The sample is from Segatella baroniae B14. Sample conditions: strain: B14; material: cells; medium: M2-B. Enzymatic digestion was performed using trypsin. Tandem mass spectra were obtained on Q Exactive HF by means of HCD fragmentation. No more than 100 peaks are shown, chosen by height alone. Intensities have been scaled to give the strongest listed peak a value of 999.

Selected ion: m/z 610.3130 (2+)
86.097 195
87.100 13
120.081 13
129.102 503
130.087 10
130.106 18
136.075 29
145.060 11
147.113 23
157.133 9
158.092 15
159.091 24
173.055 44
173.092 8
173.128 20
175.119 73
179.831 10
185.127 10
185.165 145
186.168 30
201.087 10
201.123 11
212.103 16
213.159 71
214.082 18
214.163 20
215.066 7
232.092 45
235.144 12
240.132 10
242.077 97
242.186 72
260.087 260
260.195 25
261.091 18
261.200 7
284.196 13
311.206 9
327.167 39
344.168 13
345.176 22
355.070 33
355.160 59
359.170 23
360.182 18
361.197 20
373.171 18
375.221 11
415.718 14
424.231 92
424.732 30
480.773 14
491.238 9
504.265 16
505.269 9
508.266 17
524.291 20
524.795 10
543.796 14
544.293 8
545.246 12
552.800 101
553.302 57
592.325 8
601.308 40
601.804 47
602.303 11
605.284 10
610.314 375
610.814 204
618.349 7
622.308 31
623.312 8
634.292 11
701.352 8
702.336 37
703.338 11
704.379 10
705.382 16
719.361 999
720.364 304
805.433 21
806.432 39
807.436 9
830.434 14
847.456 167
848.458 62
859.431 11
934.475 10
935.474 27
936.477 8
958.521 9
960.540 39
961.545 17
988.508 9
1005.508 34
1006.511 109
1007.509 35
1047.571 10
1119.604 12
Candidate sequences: {"DGSLKPNFWR": "very high, 99%"}
PTMs: none; Calculated monoisotopic mass: 1218.6146 Da; Explained intensity: 72%; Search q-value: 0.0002; From protein: Beta-galactosidase (PBR_1723, D8DW02); Protein positions: 811-820; Precursor neutral mass: 1218.611 Da; Order not shown by the fragments: none
Peak identities: imm(L/I) = 86.097; imm(L/I) isotope = 87.100; imm(F) = 120.081; a2 = 145.060; y1-NH3 = 158.092; imm(W) = 159.091; b2 = 173.055; internal SL-CO = 173.128; y1 = 175.119; internal SL = 201.123; internal PN = 212.103; a3 = 232.092; b3-H2O = 242.077; internal LK = 242.186; b3 = 260.087; b3 isotope = 261.091; y2-NH3 = 344.168; a4 = 345.176; b4-H2O = 355.160; internal PNF = 359.170; y5++ = 360.182; y2 = 361.197; b4 = 373.171; y6-NH3++ = 415.718; y6++ = 424.231; y6++ isotope = 424.732; y7++ = 480.773; y3-NH3 = 491.238; y3 = 508.266; y8++ = 524.291; y8++ isotope = 524.795; y9-H2O++ = 543.796; y9-H2O++ isotope = 544.293; internal PNFW = 545.246; y9++ = 552.800; y9++ isotope = 553.302; precursor-H2O++ = 601.308; precursor-NH3++ = 601.804; precursor-NH3++ isotope = 602.303; y4-NH3 = 605.284; precursor++ = 610.314; precursor++ isotope = 610.814; y4 = 622.308; y4 isotope = 623.312; y5-NH3 = 702.336; y5-NH3 isotope = 703.338; y5 = 719.361; y5 isotope = 720.364; y6-NH3 = 830.434; y6 = 847.456; y6 isotope = 848.458; b8 = 859.431; y7 = 960.540; y7 isotope = 961.545; y8 = 1047.571
Likely also present: VLAETSIEDLK (2+), giving y1 = 147.113; b2 = 213.159; y2 = 260.195; b3 = 284.196; y3 = 375.221; y4 = 504.265; y6 = 704.379; y7 = 805.433; y8 = 934.475; y9 = 1005.508